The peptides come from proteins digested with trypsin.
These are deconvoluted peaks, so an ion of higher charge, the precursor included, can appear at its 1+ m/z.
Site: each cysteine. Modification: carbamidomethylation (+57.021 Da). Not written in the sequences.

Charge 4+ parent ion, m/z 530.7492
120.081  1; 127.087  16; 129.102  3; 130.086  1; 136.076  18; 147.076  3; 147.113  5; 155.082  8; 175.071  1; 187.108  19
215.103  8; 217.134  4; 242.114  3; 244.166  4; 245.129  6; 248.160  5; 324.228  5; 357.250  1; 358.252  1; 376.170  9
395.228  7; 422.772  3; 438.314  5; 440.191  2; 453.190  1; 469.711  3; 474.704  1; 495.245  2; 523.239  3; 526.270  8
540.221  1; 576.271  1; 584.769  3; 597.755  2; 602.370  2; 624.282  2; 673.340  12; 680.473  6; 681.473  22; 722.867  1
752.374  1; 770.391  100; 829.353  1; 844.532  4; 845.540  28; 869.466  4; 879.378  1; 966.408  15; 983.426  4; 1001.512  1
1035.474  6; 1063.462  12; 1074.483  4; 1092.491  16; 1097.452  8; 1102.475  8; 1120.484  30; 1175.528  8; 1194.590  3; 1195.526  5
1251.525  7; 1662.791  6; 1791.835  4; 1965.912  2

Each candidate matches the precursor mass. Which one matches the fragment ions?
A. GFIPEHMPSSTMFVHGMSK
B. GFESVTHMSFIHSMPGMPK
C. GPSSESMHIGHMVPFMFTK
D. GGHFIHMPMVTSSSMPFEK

Choice C, GPSSESMHIGHMVPFMFTK.

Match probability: 99%
Labelled peaks: y1 +K = 147.113, y2 +T = 248.160, y3 +F = 395.228, y4 +M = 526.270, y5 +F = 673.340, y6 +P = 770.391, y7 +V = 869.466, y10 +GHM = 1194.590, y12^2 +HI = 722.867, y14 +SM = 1662.791, y15 +E = 1791.835, y17 +SS = 1965.912, b2 +GP = 155.082, b3 +S = 242.114, b10 = 983.426, b11 +H = 1120.484, b12 +M = 1251.525, y1-18 = 129.102, y1-17 = 130.086, y6-18 = 752.374, b11-18 = 1102.475, a2 = 127.087, a11 = 1092.491, internal SS-28 = 147.076, internal SS = 175.071, internal PF-28 = 217.134, internal PF = 245.129, internal PFM = 376.170, internal PFMF = 523.239, internal PFMFT = 624.282, imm. F = 120.081